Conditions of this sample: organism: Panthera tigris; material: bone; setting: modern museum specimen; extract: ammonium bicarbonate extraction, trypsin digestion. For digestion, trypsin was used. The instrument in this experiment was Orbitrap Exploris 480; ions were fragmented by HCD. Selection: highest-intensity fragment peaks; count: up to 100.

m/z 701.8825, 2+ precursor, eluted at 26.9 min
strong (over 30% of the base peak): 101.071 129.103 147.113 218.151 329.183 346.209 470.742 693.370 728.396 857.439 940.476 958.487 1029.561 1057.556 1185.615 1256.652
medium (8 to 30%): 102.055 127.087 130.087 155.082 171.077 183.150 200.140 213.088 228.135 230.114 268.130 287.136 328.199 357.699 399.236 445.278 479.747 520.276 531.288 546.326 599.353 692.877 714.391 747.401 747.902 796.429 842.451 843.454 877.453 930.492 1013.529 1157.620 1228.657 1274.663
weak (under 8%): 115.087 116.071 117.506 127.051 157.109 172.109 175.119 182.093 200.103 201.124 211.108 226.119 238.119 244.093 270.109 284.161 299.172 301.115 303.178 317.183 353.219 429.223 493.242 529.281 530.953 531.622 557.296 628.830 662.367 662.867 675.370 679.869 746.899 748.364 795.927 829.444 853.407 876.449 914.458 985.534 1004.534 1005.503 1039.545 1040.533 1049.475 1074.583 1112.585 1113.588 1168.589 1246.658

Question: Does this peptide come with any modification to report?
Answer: No, there is none to report.

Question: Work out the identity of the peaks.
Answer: 147.113 y1 +K, 218.151 y2 +A, 346.209 y3 +Q, 445.278 y4 +V, 546.326 y5 +T, 675.370 y6 +E, 1004.534 y9 +SLE, 1246.658 y11 +LE, 399.236 b3 +RLE, 599.353 b5 +SL, 728.396 b6 +E, 857.439 b7 +E, 429.223 b7²⁺, 958.487 b8 +T, 479.747 b8²⁺, 1057.556 b9 +V, 529.281 b9²⁺, 1185.615 b10 +Q, 1256.652 b11 +A, 628.830 b11²⁺, 129.103 y1-H2O, 130.087 y1-NH3, 200.140 y2-H2O, 201.124 y2-NH3, 328.199 y3-H2O, 329.183 y3-NH3, 1228.657 y11-H2O, 940.476 b8-H2O, 470.742 b8-H2O²⁺, 1039.545 b9-H2O, 1040.533 b9-NH3, 520.276 b9-H2O²⁺, 1168.589 b10-NH3, 829.444 a7, 930.492 a8, 1029.561 a9, 1157.620 a10, 692.877 precursor-H2O²⁺, 693.370 precursor-NH3²⁺, 172.109 internal QA-CO, 200.103 internal QA, 228.135 internal VQ, 299.172 internal VQA, 101.071 imm. Q, 102.055 imm. E

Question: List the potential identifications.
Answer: RLESLEETVQAK
Confidence in the match: 0.99
Could also be: nothing close

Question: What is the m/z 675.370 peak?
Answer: m/z: 675.370 | Ion: y6 | Description: the last 6 residues (ETVQAK), charge 1+